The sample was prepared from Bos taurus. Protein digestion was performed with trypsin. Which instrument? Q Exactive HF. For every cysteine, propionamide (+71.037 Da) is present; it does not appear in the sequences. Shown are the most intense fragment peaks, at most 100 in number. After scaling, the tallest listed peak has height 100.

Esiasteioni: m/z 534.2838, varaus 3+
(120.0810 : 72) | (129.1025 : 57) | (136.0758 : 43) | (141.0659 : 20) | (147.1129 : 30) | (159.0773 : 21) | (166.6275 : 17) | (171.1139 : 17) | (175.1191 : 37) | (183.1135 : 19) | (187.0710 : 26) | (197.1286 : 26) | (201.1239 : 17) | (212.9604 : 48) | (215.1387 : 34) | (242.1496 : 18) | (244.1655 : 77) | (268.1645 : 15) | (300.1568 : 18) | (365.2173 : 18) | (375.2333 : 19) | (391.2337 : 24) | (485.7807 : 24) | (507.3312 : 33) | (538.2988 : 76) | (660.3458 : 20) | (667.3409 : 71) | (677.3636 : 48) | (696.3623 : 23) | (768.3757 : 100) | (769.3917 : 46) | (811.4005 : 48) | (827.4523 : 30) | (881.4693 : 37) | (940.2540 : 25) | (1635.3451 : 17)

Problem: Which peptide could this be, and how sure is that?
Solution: KIASYNIDGTFFPK
Conf.: 0.99
Lower-ranked matches: none

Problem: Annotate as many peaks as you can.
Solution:
imm F: 120.0810
y1-H2O: 129.1025
imm Y: 136.0758
y1: 147.1129
y2: 244.1655
y3: 391.2337
y4: 538.2988
b6-NH3: 660.3458
b6: 677.3636
y6: 696.3623
y7: 811.4005
Probable second peptide in the scan: ADLTEYLSR (2+), giving y1 175.1191, b2 187.0710, b3 300.1568, y3 375.2333, y5 667.3409, y7 881.4693